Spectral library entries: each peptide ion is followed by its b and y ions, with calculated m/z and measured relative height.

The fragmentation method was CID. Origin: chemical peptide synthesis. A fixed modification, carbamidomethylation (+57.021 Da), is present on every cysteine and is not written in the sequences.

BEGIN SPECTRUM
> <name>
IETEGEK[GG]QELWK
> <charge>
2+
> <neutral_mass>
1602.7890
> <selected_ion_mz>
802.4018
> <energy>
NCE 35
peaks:
243.134/40 (b2)
333.192/170 (y2)
344.182/30 (b3)
446.276/110 (y3)
473.224/40 (b4)
537.783/10 (y7 2+)
566.293/160 (y8 2+)
575.319/160 (y4)
579.767/10 (b9 2+)
630.815/60 (y9 2+)
659.288/70 (b6)
681.338/1000 (y10 2+)
703.377/200 (y5)
729.349/30 (b11 2+)
745.860/290 (y11 2+)
901.426/80 (b7)
945.515/260 (y6)
1029.485/110 (b8)
1074.558/90 (y7)
1131.579/480 (y8)
1158.527/90 (b9)
1260.622/110 (y9)
1271.611/180 (b10)
1361.670/130 (y10)
1457.691/150 (b11)
END SPECTRUM

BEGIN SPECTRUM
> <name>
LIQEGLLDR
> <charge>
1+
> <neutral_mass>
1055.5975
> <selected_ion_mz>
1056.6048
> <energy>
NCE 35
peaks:
355.234/40 (b3)
403.230/20 (y3)
484.277/20 (b4)
516.314/30 (y4)
541.298/120 (b5)
573.336/1000 (y5)
654.382/120 (b6)
702.378/80 (y6)
767.466/80 (b7)
830.437/60 (y7)
882.493/60 (b8)
943.521/50 (y8)
END SPECTRUM

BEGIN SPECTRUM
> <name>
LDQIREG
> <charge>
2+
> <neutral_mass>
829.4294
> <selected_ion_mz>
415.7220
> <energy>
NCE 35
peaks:
205.082/50 (y2)
229.118/470 (b2)
301.666/320 (y5 2+)
313.685/30 (b5 2+)
357.177/340 (b3)
359.180/80 (y6 2+)
361.183/630 (y3)
378.206/410 (b6 2+)
470.261/140 (b4)
474.267/550 (y4)
602.326/1000 (y5)
626.362/190 (b5)
717.353/260 (y6)
END SPECTRUM

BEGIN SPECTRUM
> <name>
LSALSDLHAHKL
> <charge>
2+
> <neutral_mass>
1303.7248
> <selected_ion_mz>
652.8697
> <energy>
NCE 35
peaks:
201.123/30 (b2)
260.197/100 (y2)
272.160/100 (b3)
359.722/10 (y6 2+)
385.245/50 (b4)
397.256/130 (y3)
417.235/10 (y7 2+)
419.227/50 (b8 2+)
460.751/70 (y8 2+)
468.293/190 (y4)
472.277/80 (b5)
517.293/240 (y9 2+)
523.275/130 (b10 2+)
552.812/380 (y10 2+)
587.304/1000 (b6)
596.328/510 (y11 2+)
605.352/210 (y5)
700.388/50 (b7)
718.436/200 (y6)
833.463/100 (y7)
837.446/170 (b8)
908.484/170 (b9)
920.495/470 (y8)
1033.579/70 (y9)
1045.542/250 (b10)
1104.616/40 (y10)
END SPECTRUM

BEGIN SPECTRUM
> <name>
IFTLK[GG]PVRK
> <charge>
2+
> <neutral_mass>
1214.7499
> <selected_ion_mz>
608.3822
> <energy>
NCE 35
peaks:
261.160/180 (b2)
303.214/230 (y2)
362.207/210 (b3)
371.240/180 (y5 2+)
402.282/10 (y3)
407.745/220 (b6 2+)
427.782/20 (y6 2+)
457.279/150 (b7 2+)
475.292/200 (b4)
478.306/650 (y7 2+)
499.335/970 (y4)
535.329/60 (b8 2+)
551.840/1000 (y8 2+)
717.429/380 (b5)
741.473/240 (y5)
814.482/20 (b6)
854.557/130 (y6)
913.551/60 (b7)
955.605/220 (y7)
1102.673/80 (y8)
END SPECTRUM

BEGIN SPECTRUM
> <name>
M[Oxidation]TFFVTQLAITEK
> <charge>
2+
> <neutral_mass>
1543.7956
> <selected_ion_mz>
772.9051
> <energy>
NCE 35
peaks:
249.090/261 (b2)
377.203/478 (y3)
396.159/348 (b3)
490.287/348 (y4)
501.795/43 (y9 2+)
543.227/217 (b4)
561.324/522 (y5)
642.296/522 (b5)
648.864/130 (y11 2+)
674.408/348 (y6)
743.343/261 (b6)
802.467/304 (y7)
871.402/130 (b7)
903.515/1000 (y8)
984.486/130 (b8)
1002.583/609 (y9)
1055.523/348 (b9)
1149.651/870 (y10)
1168.607/435 (b10)
1269.655/130 (b11)
1296.720/391 (y11)
1397.767/174 (y12)
1398.697/174 (b12)
END SPECTRUM

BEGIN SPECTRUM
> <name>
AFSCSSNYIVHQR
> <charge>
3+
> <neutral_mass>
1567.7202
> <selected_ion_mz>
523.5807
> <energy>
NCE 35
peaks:
219.113/70 (b2)
306.145/20 (b3)
440.236/10 (y3)
466.175/10 (b4)
508.767/20 (y8 2+)
539.305/20 (y4)
552.283/70 (y9 2+)
553.208/10 (b5)
632.299/110 (y10 2+)
675.815/1000 (y11 2+)
749.349/10 (y12 2+)
END SPECTRUM

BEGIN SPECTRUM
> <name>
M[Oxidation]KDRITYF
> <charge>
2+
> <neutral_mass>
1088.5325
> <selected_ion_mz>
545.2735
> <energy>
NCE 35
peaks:
166.086/71 (y1)
276.138/43 (b2)
329.150/171 (y2)
330.679/71 (b5 2+)
381.202/214 (b6 2+)
391.165/71 (b3)
407.708/186 (y6 2+)
430.197/200 (y3)
462.734/1000 (b7 2+)
471.756/186 (y7 2+)
660.350/114 (b5)
699.382/86 (y5)
761.397/157 (b6)
814.409/114 (y6)
924.461/100 (b7)
942.504/14 (y7)
END SPECTRUM

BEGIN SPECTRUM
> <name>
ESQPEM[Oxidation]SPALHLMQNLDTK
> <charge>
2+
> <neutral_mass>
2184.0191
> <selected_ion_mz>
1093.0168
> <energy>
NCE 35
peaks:
363.187/50 (y3)
442.193/20 (b4)
476.271/30 (y4)
571.236/10 (b5)
590.314/90 (y5)
612.272/30 (b11 2+)
690.869/10 (y12 2+)
718.373/110 (y6)
734.385/30 (y13 2+)
798.363/10 (b14 2+)
805.303/30 (b7)
807.903/70 (y14 2+)
849.413/210 (y7)
855.385/30 (b15 2+)
872.424/20 (y15 2+)
902.356/70 (b8)
911.927/130 (b16 2+)
920.950/1000 (y16 2+)
962.498/220 (y8)
969.440/170 (b17 2+)
973.393/50 (b9)
984.979/50 (y17 2+)
1019.964/120 (b18 2+)
1028.495/480 (y18 2+)
1099.556/140 (y9)
1212.641/130 (y10)
1223.536/70 (b11)
1283.678/30 (y11)
1336.620/100 (b12)
1380.730/280 (y12)
1467.661/260 (b13)
1595.719/100 (b14)
1614.798/40 (y14)
1709.762/20 (b15)
1743.840/20 (y15)
1822.846/40 (b16)
1840.893/70 (y16)
1937.873/170 (b17)
END SPECTRUM

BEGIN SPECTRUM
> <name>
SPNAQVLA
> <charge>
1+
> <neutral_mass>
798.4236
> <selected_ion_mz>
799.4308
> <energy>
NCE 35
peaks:
299.135/30 (b3)
370.172/50 (b4)
430.266/30 (y4)
498.231/240 (b5)
501.303/10 (y5)
597.299/1000 (b6)
615.346/10 (y6)
710.383/900 (b7)
END SPECTRUM

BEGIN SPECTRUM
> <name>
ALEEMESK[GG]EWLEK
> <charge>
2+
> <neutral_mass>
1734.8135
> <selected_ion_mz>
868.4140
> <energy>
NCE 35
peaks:
276.155/90 (y2)
314.171/50 (b3)
389.239/270 (y3)
443.214/180 (b4)
517.269/50 (y7 2+)
574.254/170 (b5)
575.319/700 (y4)
581.258/20 (b9 2+)
581.791/70 (y8 2+)
647.311/110 (y9 2+)
674.298/10 (b10 2+)
703.297/630 (b6)
704.361/630 (y5)
711.832/300 (y10 2+)
730.840/20 (b11 2+)
776.353/500 (y11 2+)
790.329/150 (b7)
795.361/110 (b12 2+)
832.895/180 (y12 2+)
946.499/320 (y6)
1032.467/240 (b8)
1033.531/1000 (y7)
1161.509/310 (b9)
1162.574/840 (y8)
1293.614/420 (y9)
1347.589/360 (b10)
1422.657/190 (y10)
1460.673/260 (b11)
1551.700/60 (y11)
1589.715/300 (b12)
END SPECTRUM

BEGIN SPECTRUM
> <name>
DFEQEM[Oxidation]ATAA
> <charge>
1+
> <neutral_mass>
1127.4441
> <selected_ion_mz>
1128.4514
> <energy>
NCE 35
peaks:
609.255/11 (y6)
649.246/11 (b5)
737.313/21 (y7)
796.282/53 (b6)
866.356/21 (y8)
867.319/221 (b7)
968.367/421 (b8)
1039.404/1000 (b9)
END SPECTRUM